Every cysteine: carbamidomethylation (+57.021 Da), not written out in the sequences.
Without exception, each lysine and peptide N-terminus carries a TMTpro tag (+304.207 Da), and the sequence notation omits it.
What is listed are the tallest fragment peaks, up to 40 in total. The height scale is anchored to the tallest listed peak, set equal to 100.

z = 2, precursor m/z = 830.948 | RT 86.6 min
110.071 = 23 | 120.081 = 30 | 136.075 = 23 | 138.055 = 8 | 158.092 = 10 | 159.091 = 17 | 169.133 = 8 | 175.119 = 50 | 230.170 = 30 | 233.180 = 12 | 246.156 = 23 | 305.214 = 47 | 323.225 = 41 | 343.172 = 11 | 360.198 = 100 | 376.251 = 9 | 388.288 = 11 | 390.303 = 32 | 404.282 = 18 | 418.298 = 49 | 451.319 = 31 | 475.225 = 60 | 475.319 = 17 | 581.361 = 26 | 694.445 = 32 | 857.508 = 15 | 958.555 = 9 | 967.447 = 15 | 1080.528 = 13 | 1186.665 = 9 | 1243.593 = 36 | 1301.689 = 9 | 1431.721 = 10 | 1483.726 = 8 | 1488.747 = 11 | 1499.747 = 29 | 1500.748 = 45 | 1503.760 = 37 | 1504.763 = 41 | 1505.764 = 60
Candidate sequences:
  IYLYTLN[Deamidated]DNAR (99%)
Modifications: deamidation on N7
Matched intensity: 53%
Cleavages seen: 9 of 10
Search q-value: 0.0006
Protein's organism: Homo sapiens
Observed mass: 1659.881 Da
Order not shown by the fragments: L6-N7
Identified fragments:
110.071 = 23 "unknown" | 120.081 = 30 "unknown" | 136.075 = 23 "imm. Y" | 138.055 = 8 "unknown" | 158.092 = 10 "y1-NH3" | 159.091 = 17 "unknown" | 169.133 = 8 "unknown" | 175.119 = 50 "y1" | 230.170 = 30 "unknown" | 233.180 = 12 "unknown" | 246.156 = 23 "y2" | 305.214 = 47 "cleaved tag" | 323.225 = 41 "unknown" | 343.172 = 11 "y3-NH3" | 360.198 = 100 "y3" | 376.251 = 9 "unknown" | 388.288 = 11 "unknown" | 390.303 = 32 "a1" | 404.282 = 18 "unknown" | 418.298 = 49 "b1" | 451.319 = 31 "unknown" | 475.225 = 60 "y4" | 475.319 = 17 "unknown" | 581.361 = 26 "b2" | 694.445 = 32 "b3" | 857.508 = 15 "b4" | 958.555 = 9 "b5" | 967.447 = 15 "y8" | 1080.528 = 13 "y9" | 1186.665 = 9 "b7" | 1243.593 = 36 "y10" | 1301.689 = 9 "b8" | 1431.721 = 10 "unknown" | 1483.726 = 8 "unknown" | 1488.747 = 11 "unknown" | 1499.747 = 29 "unknown" | 1500.748 = 45 "unknown" | 1503.760 = 37 "unknown" | 1504.763 = 41 "unknown" | 1505.764 = 60 "unknown"

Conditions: The sample material stems from Homo sapiens. Proteolysis: trypsin. The instrument in this experiment was Orbitrap Exploris 480; ions were fragmented by HCD.